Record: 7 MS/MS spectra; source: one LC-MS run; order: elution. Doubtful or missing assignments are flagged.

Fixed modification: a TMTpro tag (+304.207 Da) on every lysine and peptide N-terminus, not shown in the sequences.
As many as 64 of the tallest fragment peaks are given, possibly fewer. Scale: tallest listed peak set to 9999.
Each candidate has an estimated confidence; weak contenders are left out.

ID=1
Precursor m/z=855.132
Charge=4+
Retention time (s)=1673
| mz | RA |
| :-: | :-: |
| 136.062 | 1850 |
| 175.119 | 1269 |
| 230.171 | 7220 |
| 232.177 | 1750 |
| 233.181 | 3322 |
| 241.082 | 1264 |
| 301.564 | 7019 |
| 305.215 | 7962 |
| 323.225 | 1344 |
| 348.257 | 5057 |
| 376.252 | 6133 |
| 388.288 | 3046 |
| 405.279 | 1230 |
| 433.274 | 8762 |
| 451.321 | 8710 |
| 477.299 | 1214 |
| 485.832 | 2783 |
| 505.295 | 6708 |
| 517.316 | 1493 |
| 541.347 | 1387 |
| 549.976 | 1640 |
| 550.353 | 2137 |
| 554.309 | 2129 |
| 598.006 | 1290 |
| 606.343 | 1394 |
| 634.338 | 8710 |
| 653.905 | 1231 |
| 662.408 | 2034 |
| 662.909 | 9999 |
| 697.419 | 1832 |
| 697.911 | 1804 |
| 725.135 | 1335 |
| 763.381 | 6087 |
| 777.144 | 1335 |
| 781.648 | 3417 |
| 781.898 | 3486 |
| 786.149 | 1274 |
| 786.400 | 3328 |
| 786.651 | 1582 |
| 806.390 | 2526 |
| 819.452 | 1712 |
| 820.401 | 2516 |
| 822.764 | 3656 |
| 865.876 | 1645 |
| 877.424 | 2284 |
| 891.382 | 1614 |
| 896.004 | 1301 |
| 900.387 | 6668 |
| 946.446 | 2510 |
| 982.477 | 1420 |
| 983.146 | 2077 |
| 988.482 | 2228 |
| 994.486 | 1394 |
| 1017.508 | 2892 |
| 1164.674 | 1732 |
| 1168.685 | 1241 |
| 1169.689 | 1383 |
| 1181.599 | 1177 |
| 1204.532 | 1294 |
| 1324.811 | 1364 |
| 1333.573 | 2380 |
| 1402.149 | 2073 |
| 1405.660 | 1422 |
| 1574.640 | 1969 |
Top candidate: AEEEGGS[+79.9663]EEEGS[+79.9663]DRS[+79.9663]PQESKK
P(correct): 0.95
Peak assignments: [(305.22, "cleaved tag"), (348.26, "a1"), (376.25, "b1"), (451.32, "y1"), (477.30, "a2"), (485.83, "y3^2"), (505.30, "b2"), (541.35, "y4-18^2"), (549.98, "y8^3"), (550.35, "y4^2"), (606.34, "a3"), (634.34, "b3"), (653.91, "y6-18^2"), (662.91, "y6^2"), (697.42, "y7-98^2"), (763.38, "b4"), (820.40, "b5"), (877.42, "b6"), (946.45, "b7-98"), (1204.53, "b9-98"), (1324.81, "y6"), (1333.57, "b10-98")]

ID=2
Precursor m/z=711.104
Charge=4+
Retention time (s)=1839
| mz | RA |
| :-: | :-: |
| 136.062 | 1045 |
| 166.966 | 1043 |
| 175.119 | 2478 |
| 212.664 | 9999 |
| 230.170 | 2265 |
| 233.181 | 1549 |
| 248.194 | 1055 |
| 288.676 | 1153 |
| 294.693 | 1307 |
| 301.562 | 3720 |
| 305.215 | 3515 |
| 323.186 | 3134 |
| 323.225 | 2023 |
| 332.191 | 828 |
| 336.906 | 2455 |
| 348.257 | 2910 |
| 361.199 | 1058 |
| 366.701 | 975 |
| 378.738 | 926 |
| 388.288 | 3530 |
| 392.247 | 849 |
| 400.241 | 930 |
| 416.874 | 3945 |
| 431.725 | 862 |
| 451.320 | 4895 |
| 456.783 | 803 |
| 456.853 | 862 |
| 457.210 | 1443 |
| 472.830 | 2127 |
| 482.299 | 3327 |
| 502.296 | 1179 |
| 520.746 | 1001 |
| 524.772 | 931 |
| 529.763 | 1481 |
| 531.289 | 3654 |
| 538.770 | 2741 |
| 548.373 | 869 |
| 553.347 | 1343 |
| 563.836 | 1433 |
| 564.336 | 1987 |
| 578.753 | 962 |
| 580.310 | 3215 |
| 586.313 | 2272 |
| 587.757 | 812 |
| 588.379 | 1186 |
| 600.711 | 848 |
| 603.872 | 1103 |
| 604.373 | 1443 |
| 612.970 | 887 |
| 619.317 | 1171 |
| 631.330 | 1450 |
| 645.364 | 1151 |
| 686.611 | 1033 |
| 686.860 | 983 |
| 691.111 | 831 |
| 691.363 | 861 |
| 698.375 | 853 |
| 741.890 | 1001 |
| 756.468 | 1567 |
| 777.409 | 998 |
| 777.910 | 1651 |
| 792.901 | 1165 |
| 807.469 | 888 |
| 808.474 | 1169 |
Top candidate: RDS[+79.9663]SESQLASTESDKPTTGR via the M+1 peak
P(correct): 0.70
Alternatives: RDSS[+79.9663]ESQLASTESDKPTTGR via the M+1 peak, probability 0.25
Peak assignments (best match): [(175.12, "y1"), (288.68, "b2^2"), (305.22, "cleaved tag"), (323.19, "b3-98^2"), (366.70, "b4-98^2"), (482.30, "y6^2"), (531.29, "y5"), (538.77, "b7-98^2"), (578.75, "b7-18^2"), (587.76, "b7^2"), (645.36, "b3-98"), (698.38, "y10^2"), (741.89, "y11^2"), (777.41, "y12^2"), (777.91, "y12^2 13C")]

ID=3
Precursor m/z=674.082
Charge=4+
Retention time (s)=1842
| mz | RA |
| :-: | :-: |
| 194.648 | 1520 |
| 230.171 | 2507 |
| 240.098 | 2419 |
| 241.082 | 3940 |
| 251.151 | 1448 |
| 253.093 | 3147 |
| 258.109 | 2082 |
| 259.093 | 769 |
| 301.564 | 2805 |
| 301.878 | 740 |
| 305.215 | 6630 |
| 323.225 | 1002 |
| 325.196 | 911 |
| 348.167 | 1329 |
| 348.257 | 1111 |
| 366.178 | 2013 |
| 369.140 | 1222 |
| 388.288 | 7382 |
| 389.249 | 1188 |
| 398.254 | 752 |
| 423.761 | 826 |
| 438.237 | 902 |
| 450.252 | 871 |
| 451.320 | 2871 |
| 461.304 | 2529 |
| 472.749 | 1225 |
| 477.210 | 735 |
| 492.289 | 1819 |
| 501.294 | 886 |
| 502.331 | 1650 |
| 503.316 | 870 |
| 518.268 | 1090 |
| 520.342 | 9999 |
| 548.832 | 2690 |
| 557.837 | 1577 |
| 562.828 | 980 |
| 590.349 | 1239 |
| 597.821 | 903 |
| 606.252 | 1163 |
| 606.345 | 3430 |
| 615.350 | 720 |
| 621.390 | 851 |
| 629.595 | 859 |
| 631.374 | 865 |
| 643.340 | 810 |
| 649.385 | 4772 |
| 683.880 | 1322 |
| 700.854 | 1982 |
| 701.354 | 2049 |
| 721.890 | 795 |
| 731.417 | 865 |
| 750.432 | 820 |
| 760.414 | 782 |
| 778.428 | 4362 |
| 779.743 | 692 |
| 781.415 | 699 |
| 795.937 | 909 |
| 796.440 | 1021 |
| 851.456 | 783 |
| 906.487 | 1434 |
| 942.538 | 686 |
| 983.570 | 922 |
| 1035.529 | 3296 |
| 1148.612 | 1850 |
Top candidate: no reliable match

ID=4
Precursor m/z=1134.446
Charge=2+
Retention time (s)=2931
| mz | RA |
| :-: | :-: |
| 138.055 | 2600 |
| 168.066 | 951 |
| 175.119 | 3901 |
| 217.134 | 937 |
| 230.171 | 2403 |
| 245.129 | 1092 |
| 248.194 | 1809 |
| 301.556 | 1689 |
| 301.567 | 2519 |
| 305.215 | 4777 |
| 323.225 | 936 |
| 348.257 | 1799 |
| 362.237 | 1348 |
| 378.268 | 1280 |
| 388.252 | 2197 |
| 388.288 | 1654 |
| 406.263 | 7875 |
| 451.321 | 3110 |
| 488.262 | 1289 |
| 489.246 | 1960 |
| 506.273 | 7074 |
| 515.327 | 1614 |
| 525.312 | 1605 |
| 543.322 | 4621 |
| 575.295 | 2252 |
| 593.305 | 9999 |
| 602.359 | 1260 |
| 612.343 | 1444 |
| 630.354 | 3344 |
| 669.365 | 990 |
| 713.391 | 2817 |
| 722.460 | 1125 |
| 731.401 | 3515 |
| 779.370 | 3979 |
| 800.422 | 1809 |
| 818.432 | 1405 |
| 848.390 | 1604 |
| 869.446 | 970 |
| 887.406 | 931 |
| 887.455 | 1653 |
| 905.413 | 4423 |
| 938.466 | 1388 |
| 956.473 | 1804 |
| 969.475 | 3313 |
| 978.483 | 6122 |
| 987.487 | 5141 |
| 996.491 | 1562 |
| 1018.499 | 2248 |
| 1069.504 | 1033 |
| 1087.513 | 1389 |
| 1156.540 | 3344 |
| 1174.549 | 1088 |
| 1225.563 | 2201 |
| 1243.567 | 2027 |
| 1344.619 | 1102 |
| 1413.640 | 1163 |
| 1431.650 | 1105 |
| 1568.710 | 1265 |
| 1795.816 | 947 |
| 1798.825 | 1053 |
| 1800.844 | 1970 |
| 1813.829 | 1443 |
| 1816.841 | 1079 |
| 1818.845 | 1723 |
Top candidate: THSTSS[+79.9663]S[+79.9663]IGS[+79.9663]GESPFSR
P(correct): 0.65
Alternatives: THSTSS[+79.9663]S[+79.9663]IGSGES[+79.9663]PFSR, probability 0.20; THSTS[+79.9663]SS[+79.9663]IGS[+79.9663]GESPFSR, probability 0.05
Peak assignments (best match): [(175.12, "y1"), (217.13, "internal PF-28"), (245.13, "internal PF"), (305.22, "cleaved tag"), (378.27, "a1"), (406.26, "b1"), (488.26, "y4-18"), (489.25, "y4-17"), (506.27, "y4"), (515.33, "a2"), (525.31, "b2-18"), (543.32, "b2"), (575.30, "y5-18"), (593.31, "y5"), (602.36, "a3"), (612.34, "b3-18"), (630.35, "b3"), (713.39, "b4-18"), (731.40, "b4"), (779.37, "y7"), (800.42, "b5-18"), (818.43, "b5"), (848.39, "y8-98"), (887.46, "b6-98"), (905.41, "y9-98"), (1018.50, "y10-98")]

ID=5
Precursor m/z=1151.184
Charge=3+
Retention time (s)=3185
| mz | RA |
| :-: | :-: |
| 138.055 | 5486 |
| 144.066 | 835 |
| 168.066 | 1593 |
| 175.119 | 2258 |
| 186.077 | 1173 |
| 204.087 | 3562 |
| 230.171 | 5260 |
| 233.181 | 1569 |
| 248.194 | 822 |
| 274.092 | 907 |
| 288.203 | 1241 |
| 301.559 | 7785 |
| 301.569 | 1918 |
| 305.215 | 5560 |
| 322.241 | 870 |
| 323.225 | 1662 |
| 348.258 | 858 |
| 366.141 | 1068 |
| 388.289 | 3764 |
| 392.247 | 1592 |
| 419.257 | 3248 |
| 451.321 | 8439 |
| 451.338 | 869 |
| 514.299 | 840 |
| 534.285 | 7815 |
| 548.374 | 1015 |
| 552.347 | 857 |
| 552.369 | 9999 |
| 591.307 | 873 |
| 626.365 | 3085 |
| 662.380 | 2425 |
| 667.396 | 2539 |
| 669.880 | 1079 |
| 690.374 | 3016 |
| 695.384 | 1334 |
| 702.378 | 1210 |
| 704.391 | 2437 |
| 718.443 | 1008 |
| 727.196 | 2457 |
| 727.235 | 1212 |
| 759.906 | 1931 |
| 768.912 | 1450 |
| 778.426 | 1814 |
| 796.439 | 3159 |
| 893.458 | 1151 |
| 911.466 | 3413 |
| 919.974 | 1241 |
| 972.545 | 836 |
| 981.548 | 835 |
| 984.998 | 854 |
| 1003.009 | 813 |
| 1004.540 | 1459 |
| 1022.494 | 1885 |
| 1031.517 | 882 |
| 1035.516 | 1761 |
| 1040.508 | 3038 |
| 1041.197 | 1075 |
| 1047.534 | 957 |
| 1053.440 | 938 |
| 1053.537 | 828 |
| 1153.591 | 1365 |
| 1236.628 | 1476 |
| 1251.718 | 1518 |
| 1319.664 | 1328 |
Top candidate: NDGVKESS[+79.9663]ESTNT[+79.9663]T[+79.9663]IEDEDTK
P(correct): 0.45
Alternatives: NDGVKESS[+79.9663]ES[+79.9663]TNTT[+79.9663]IEDEDTK, probability 0.20; NDGVKESS[+79.9663]EST[+79.9663]NTT[+79.9663]IEDEDTK, probability 0.15
Peak assignments (best match): [(305.22, "cleaved tag"), (419.26, "b1"), (451.32, "y1"), (534.29, "b2"), (552.37, "y2"), (591.31, "b3"), (626.37, "b6^2"), (662.38, "a4"), (667.40, "y3"), (669.88, "b7^2"), (690.37, "b4"), (704.39, "b8-98^2"), (718.44, "internal GVKE"), (768.91, "b9-98^2"), (778.43, "y4-18"), (796.44, "y4"), (893.46, "y5-18"), (911.47, "y5"), (919.97, "b12-98^2"), (1022.49, "y6-18"), (1040.51, "y6"), (1153.59, "y7"), (1236.63, "y8-98"), (1251.72, "b6")]

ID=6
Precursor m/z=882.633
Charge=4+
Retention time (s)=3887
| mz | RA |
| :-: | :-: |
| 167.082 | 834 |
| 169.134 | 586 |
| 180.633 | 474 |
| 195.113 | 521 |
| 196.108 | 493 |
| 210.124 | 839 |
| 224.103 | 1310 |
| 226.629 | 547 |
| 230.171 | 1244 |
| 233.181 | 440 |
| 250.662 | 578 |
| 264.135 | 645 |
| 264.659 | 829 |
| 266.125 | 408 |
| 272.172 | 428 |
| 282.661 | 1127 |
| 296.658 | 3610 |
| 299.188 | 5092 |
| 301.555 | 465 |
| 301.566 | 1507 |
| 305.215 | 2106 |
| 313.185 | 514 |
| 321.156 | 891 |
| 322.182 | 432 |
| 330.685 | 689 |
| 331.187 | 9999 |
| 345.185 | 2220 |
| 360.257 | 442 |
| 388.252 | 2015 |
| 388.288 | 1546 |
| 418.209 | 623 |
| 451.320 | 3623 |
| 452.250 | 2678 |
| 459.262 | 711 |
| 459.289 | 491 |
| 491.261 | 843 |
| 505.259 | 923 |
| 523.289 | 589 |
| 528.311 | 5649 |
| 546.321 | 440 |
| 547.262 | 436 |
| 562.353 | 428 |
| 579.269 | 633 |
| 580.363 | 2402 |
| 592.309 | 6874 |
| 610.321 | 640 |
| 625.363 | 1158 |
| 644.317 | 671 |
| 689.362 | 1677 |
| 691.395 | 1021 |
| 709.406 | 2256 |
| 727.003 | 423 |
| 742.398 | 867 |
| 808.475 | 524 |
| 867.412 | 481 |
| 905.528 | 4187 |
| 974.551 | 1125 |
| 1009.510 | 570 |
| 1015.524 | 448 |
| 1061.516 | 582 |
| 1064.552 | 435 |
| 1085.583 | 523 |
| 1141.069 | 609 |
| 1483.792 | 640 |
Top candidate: M[+15.9949]AS[+79.9663]PPPS[+79.9663]GPPSAAHT[+79.9663]PFHQS[+79.9663]PVEEK
P(correct): 0.45
Alternatives: M[+15.9949]AS[+79.9663]PPPSGPPS[+79.9663]AAHT[+79.9663]PFHQS[+79.9663]PVEEK, probability 0.35; M[+15.9949]AS[+79.9663]PPPS[+79.9663]GPPS[+79.9663]AAHTPFHQS[+79.9663]PVEEK, probability 0.05
Peak assignments (best match): [(305.22, "cleaved tag"), (451.32, "y1"), (452.25, "b1"), (459.29, "b2-64"), (523.29, "b2"), (562.35, "y2-18"), (580.36, "y2"), (592.31, "b3-98"), (689.36, "b4-98"), (691.40, "y3-18"), (709.41, "y3"), (742.40, "y10-98^2"), (808.48, "y4"), (905.53, "y5"), (974.55, "y6-98"), (1483.79, "y10-98")]

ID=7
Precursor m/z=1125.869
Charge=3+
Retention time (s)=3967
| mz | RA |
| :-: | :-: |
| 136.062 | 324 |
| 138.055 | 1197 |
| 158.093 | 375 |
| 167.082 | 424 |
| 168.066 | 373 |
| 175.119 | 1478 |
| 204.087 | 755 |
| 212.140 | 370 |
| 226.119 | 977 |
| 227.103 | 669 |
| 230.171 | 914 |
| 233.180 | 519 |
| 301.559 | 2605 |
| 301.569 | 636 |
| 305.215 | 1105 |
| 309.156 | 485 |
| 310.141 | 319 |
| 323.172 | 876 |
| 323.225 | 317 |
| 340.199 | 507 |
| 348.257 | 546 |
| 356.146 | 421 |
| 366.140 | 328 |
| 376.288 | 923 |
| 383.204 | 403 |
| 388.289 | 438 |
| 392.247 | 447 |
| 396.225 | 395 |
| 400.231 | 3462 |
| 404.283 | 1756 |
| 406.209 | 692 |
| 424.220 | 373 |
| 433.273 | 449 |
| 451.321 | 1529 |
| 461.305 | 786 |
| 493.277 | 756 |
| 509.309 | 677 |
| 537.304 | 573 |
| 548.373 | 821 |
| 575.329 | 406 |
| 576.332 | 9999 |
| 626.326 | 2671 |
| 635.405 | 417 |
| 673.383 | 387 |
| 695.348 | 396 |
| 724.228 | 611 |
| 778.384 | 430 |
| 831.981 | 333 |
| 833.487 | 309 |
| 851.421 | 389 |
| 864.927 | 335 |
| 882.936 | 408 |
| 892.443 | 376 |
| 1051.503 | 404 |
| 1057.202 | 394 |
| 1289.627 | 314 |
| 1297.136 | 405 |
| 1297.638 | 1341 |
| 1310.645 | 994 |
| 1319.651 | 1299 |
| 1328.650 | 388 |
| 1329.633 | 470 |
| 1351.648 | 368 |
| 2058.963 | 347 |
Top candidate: VGDPPQTLPEEPM[+15.9949]EVQGAERTS[+79.9663]PEPQR via the M+1 peak
P(correct): 0.80
Peak assignments: [(158.09, "y1-17"), (175.12, "y1"), (226.12, "internal PQ"), (227.10, "internal PE"), (305.22, "cleaved tag"), (310.14, "internal DPP"), (323.17, "internal PPQ"), (356.15, "internal PEE"), (376.29, "a1"), (383.20, "y3-17"), (400.23, "y3"), (404.28, "b1"), (424.22, "internal PPQT"), (461.31, "b2"), (537.30, "internal PPQTL"), (576.33, "b3"), (626.33, "y5"), (673.38, "b4"), (695.35, "y6-98")]

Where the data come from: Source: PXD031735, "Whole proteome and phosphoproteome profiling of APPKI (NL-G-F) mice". Sample from Mus musculus. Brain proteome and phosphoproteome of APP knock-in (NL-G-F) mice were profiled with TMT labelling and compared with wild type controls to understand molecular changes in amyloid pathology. Experimental condition: material: brain. Proteolytic enzyme: trypsin. For these measurements the instrument was Q Exactive HF and fragmentation was done by HCD.